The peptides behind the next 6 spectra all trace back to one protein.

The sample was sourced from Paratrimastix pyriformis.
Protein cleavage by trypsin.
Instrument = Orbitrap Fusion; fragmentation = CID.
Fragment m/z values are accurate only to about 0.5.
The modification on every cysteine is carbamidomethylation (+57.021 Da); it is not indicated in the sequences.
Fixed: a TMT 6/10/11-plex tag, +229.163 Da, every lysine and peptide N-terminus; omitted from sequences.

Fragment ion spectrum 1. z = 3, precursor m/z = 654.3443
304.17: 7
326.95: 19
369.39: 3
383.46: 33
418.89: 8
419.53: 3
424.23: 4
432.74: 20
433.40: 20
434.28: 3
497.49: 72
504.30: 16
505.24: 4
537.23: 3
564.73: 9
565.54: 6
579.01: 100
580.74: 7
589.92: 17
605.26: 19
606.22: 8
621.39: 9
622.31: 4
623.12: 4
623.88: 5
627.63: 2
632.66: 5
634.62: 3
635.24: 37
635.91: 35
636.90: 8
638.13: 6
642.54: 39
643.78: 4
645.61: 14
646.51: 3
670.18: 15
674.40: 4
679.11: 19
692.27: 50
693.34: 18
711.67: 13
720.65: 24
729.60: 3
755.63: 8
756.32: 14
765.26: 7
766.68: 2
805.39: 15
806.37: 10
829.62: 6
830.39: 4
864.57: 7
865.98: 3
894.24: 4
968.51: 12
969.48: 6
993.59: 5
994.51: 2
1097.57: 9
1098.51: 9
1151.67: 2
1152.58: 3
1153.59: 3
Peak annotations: y2 +ER = 304.17; y4 +AE = 504.30; y5 +T = 605.26; y6 +S = 692.27; y7 +L = 805.39; y8 +Y = 968.51; y9 +E = 1097.57; b2 +GH = 424.23; b3 +L = 537.23; b4^2+ +D = 326.95; b5^2+ +L = 383.46; b6 +V = 864.57; b6^2+ = 432.74; b7 +E = 993.59; b7^2+ = 497.49; b8^2+ +Y = 579.01; b9^2+ +L = 635.24; b10^2+ +S = 679.11; b11^2+ +T = 729.60; y6-H2O = 674.40; y10-H2O^2+ = 589.92; b11-H2O^2+ = 720.65; y4 isotope = 505.24; y5 isotope = 606.22; y6 isotope = 693.34; y8 isotope = 969.48; b7 isotope = 994.51
Sequence: GHLDLVEYLSTAEER - 99%

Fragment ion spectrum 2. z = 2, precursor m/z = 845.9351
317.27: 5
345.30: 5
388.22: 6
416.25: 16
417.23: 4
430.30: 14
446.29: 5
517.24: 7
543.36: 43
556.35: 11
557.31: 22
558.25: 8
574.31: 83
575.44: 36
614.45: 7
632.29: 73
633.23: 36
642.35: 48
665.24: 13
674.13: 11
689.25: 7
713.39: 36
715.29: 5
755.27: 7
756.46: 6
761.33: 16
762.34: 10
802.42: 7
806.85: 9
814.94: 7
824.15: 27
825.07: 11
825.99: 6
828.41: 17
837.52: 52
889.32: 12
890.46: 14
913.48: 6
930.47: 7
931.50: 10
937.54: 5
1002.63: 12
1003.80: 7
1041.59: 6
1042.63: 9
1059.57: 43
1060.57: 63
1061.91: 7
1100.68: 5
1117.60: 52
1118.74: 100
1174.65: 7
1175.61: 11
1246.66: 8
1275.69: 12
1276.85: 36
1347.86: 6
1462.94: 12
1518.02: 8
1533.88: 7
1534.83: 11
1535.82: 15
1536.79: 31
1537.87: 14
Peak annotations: y4 = 446.29; y5 +Q = 574.31; y6 +D = 689.25; y7 +L = 802.42; y8 +Q = 930.47; y9 +E = 1059.57; y10 +D = 1174.65; y11 +T = 1275.69; b1 +W = 416.25; b2 +T = 517.24; b3 +D = 632.29; b4 +E = 761.33; b5 +Q = 889.32; b6 +L = 1002.63; b7 +D = 1117.60; y5-H2O = 556.35; y5-NH3 = 557.31; y8-NH3 = 913.48; y9-H2O = 1041.59; a1 = 388.22; b1 isotope = 417.23; y5-NH3 isotope = 558.25; y5 isotope = 575.44; b3 isotope = 633.23; b4 isotope = 762.34; b6 isotope = 1003.80
Sequence: WTDEQLDQTIGR - 99%

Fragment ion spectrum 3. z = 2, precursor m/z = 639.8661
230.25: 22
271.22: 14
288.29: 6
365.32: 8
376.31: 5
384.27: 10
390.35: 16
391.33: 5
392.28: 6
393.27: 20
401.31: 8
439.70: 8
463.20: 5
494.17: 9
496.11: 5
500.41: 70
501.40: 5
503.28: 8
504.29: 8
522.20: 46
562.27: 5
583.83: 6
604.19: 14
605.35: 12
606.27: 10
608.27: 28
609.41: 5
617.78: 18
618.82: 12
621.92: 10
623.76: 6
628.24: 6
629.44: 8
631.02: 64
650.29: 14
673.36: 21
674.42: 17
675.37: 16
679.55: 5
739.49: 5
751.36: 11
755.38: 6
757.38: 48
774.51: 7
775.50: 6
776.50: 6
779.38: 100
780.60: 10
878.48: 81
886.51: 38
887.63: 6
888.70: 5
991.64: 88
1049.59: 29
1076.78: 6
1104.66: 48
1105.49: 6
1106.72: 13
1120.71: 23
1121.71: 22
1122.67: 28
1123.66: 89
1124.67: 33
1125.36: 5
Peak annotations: y2 +LR = 288.29; y3 +L = 401.31; y4 +V = 500.41; y5 +E = 629.44; y6 +Q = 757.38; y7 +E = 886.51; b1 +Y = 393.27; b2 +E = 522.20; b3 +Q = 650.29; b4 +E = 779.38; b5 +V = 878.48; b6 +L = 991.64; b7 +L = 1104.66; y2-NH3 = 271.22; y3-NH3 = 384.27; y6-H2O = 739.49; a1 = 365.32; a2 = 494.17; a4 = 751.36; p-H2O^2+ = 631.02; y4 isotope = 501.40; y7 isotope = 887.63; b7 isotope = 1105.49
Sequence: YEQEVLLR - 99%

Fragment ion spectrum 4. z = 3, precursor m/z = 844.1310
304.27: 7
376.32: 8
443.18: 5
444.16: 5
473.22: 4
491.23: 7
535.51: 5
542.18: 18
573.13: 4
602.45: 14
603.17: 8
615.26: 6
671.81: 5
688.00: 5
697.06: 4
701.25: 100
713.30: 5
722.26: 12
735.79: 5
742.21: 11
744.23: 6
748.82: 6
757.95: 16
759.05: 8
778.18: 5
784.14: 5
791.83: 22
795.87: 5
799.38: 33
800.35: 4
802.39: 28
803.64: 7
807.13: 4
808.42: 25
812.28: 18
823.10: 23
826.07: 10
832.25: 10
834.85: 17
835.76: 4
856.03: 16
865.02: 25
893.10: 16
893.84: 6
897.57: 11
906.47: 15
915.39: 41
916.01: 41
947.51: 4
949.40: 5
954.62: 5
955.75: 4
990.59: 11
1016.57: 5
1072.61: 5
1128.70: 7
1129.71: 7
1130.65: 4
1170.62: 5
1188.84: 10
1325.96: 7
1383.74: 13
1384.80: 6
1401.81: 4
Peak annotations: y1 +K = 376.32; y2 +D = 491.23; y4 +PI = 701.25; y5 +T = 802.39; y7 +TL = 1016.57; b4 = 742.21; b7^2+ +EPD = 542.18; b10^2+ +TSA = 671.81; b11^2+ +T = 722.26; b12^2+ +A = 757.95; b13^2+ +T = 808.42; b14^2+ +L = 865.02; y2-H2O = 473.22; y6-H2O = 897.57; y9-H2O = 1170.62; b12-H2O^2+ = 748.82; b13-H2O^2+ = 799.38; b14-H2O^2+ = 856.03; b15-H2O^2+ = 906.47; y6 or b15^2+ = 915.39
Sequence: REINEPDTSATATLTPIDK - 99%

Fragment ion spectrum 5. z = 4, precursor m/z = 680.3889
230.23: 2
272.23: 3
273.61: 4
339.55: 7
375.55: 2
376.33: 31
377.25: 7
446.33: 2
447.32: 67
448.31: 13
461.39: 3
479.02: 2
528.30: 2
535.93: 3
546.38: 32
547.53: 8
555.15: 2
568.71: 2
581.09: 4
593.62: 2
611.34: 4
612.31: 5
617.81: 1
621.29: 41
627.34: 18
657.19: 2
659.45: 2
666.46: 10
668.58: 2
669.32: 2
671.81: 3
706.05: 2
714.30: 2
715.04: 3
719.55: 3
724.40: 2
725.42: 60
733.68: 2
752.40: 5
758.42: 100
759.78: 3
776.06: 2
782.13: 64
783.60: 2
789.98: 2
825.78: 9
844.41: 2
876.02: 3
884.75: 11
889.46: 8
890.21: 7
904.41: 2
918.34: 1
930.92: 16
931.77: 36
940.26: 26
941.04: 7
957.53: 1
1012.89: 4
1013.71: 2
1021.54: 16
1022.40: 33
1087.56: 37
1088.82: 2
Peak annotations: y1 +K = 376.33; y2 +A = 447.32; y3 +V = 546.38; b11^2+ = 733.68; b12^2+ +I = 789.98; b13^2+ +A = 825.78; b14^2+ +Q = 889.46; b15^2+ +T = 940.26; b16^2+ +Y = 1021.54; b17^2+ +M = 1087.56; y3-H2O = 528.30; y4-H2O = 659.45; b15-H2O^2+ = 930.92; y9^2+ or y14-H2O^3+ = 627.34; y1 isotope = 377.25; y2 isotope = 448.31; y3 isotope = 547.53
Sequence: IVLPIGVDEYHIAQTYMVAK - 99%

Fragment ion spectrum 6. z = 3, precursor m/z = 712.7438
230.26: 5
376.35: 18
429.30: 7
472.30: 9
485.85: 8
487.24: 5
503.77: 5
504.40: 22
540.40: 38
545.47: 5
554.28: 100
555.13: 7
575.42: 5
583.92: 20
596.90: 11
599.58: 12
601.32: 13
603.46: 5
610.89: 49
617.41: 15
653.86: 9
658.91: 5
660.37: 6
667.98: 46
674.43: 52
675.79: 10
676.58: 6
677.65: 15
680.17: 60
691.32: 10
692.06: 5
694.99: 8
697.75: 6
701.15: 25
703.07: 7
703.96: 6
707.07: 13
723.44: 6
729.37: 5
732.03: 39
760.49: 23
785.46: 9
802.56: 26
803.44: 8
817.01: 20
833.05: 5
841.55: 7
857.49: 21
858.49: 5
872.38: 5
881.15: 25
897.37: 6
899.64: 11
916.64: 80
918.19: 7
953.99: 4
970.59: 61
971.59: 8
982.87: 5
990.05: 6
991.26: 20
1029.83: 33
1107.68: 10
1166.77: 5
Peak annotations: y1 +K = 376.35; y2 +Q = 504.40; y3 +L = 617.41; y4 +G = 674.43; y5 +Q = 802.56; y6 +N = 916.64; y7 +I = 1029.83; y8 +H = 1166.77; y8^2+ = 583.92; y12^2+ = 833.05; b2 +LE = 472.30; b3 +E = 601.32; b4 +Q = 729.37; b5 +Q = 857.49; b6 +L = 970.59; b6^2+ = 485.85; b7 +H = 1107.68; b7^2+ = 554.28; b8^2+ +I = 610.89; b9^2+ +N = 667.98; b10^2+ +Q = 732.03; b11^2+ +G = 760.49; b12^2+ +L = 817.01; b13^2+ +Q = 881.15; y5-NH3 = 785.46; y6-NH3 = 899.64; b7-H2O^2+ = 545.47; b9-H2O^2+ = 658.91; p-H2O^3+ = 707.07; y5 isotope = 803.44; b5 isotope = 858.49; b6 isotope = 971.59
Sequence: LEEQQLHINQGLQK - 99%

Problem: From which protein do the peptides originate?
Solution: Dynein heavy chain, cytoplasmic (PAPYR_1884, A0ABQ8UVI2).